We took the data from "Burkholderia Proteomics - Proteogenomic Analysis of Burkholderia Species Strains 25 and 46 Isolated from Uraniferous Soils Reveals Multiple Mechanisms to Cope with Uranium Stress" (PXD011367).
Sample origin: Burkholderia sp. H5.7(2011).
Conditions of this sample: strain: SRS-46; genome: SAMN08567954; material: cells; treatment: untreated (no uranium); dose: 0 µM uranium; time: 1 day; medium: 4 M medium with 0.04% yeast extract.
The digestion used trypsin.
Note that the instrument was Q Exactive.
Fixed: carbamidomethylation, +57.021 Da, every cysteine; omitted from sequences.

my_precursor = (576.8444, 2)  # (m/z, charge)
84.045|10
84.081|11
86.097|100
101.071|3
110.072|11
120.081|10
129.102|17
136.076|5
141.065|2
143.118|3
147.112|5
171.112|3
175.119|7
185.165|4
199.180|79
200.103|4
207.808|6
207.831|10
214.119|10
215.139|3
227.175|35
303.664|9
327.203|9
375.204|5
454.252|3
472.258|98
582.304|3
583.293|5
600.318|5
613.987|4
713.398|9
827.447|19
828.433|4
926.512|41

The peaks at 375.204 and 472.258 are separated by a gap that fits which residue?
The gap amounts to 97.054; the matching residue is proline (P) at residue mass 97.053.

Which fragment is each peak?
y(1) +K	147.11
y(3) +PM	375.20
y(4) +P	472.26
y(5) +Q	600.32
y(6) +L	713.40
y(7) +N	827.45
y(8) +V	926.51
b(2) +II	227.18
y(1)-H2O	129.10
y(5)-NH3	583.29
a(2)	199.18
VN internal	214.12
IVN internal	327.20
imm Q-NH3	84.05
imm K-NH3	84.08
imm L/I	86.10
imm Q	101.07

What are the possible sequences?
#1 IIVNLQPPMK (prob. 0.99)